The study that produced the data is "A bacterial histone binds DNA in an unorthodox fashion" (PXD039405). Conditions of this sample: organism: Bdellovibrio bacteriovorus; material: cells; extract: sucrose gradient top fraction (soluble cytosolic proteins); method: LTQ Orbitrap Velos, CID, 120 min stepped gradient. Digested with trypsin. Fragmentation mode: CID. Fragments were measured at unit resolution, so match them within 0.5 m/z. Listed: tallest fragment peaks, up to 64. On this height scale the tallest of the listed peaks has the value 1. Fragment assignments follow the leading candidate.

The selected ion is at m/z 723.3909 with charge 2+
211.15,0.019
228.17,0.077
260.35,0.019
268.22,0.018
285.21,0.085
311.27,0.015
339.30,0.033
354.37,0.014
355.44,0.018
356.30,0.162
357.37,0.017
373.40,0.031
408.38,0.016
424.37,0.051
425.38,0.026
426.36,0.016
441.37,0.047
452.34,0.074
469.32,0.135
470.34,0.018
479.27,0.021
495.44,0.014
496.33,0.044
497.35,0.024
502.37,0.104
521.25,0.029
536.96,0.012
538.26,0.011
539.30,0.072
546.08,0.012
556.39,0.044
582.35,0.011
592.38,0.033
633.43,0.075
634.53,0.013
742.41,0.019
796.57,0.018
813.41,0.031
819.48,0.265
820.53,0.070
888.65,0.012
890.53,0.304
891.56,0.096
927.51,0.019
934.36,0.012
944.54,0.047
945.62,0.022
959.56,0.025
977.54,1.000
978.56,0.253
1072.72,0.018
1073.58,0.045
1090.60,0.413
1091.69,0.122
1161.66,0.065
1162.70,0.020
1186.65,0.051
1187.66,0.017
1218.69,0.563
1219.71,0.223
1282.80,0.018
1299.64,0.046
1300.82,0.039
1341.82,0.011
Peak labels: y(3) +ILK 373.40, y(4) +E 502.37, y(5) +M 633.43, y(7) +DA 819.48, y(8) +A 890.53, y(9) +S 977.54, y(10) +I 1090.60, y(11) +A 1161.66, y(12) +G 1218.69, b(2) +NI 228.17, b(3) +G 285.21, b(5) +AI 469.32, b(6) +S 556.39, b(8) +AD 742.41, b(9) +A 813.41, b(10) +M 944.54, b(12) +EI 1186.65, b(13) +L 1299.64, y(9)-H2O 959.56, b(3)-NH3 268.22, b(4)-NH3 339.30, b(5)-NH3 452.34, b(6)-NH3 539.30, a(5) 441.37, b(4) or y(3)-NH3 356.30, b(5) isotope 470.34, y(5) isotope 634.53, y(7) isotope 820.53, y(8) isotope 891.56, b(10) isotope 945.62, y(9) isotope 978.56, y(10) isotope 1091.69, y(11) isotope 1162.70, b(12) isotope 1187.66, y(12) isotope 1219.71, b(13) isotope 1300.82
Match: NIGAISADAMEILK
Certainty: secure, 99%
Mods: none
Elemental formula: C62H108N16O21S
Precursor mass error: +5.3 ppm
Share of listed intensity explained: 89%
Bonds covered: 12 of 13
Protein's organism: Bdellovibrio bacteriovorus
Observed mass: 1444.767 Da